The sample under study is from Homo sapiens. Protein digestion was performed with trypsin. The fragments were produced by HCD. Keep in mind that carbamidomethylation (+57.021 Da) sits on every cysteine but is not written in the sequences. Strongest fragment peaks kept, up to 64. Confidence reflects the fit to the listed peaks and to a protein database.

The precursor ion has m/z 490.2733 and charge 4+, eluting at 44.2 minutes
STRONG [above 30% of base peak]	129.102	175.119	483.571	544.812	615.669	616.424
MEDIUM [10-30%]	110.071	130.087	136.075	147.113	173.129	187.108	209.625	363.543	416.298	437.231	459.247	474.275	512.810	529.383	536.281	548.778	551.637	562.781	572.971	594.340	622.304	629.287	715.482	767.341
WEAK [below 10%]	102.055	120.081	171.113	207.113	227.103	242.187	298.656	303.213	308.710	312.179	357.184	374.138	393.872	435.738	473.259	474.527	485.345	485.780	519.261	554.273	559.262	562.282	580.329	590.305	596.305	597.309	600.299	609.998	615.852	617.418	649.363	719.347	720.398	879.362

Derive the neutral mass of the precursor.
Result 1957.064 Da; calc: (m/z − 1.00728) × 4.

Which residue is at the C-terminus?
Arginine, symbol R.

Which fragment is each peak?
y(1) = 175.119 | y(2) = 303.213 | y(3) = 416.298 | y(4) = 529.383 | y(5)++ = 308.710 | y(6) = 715.482 | y(9)++ = 544.812 | y(9)+++ = 363.543 | y(10)++ = 580.329 | y(11)++ = 615.852 | y(15)+++ = 572.971 | y(16)+++ = 615.669 | b(2) = 242.187 | b(5) = 600.299 | b(8)++ = 435.738 | b(11)++ = 622.304 | y(9)-CH4SO++ = 512.810 | precursor-CH4SO++++ = 474.275 | internal PEM(+15.99) = 374.138 | immonium E = 102.055 | precursor-CH4SO++++ isotope = 474.527

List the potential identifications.
LKDQDKAAPEM(+15.99)VSLLKR
Match probability: 99%

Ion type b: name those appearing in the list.
b2, b5, b8 and b11.

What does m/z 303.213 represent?
m/z 303.213: y(2), the last 2 residues (KR), charge 1+.

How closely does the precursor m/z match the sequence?
The mass error is -1.3 ppm, as the calculated m/z is 490.2739.